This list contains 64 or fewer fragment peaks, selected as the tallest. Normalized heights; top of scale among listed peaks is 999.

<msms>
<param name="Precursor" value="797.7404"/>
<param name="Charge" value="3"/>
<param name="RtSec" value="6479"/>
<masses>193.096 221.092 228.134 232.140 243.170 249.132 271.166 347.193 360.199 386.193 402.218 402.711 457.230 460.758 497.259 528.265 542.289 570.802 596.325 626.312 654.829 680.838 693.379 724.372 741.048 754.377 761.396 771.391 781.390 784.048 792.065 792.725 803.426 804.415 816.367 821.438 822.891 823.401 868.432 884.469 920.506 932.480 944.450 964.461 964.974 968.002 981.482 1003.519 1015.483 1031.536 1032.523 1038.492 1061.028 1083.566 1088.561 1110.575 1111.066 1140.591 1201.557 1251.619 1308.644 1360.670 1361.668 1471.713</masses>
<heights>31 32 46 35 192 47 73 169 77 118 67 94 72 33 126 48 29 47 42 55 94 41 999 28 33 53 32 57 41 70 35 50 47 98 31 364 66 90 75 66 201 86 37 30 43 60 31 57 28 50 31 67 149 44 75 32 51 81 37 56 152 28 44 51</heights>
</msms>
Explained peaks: no ion series assigned
Plausible peptides: none found
Measured neutral mass: 2390.199 Da

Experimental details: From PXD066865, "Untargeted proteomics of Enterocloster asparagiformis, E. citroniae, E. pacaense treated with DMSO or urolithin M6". Enzyme: trypsin. Mass spectrometer: Orbitrap Fusion.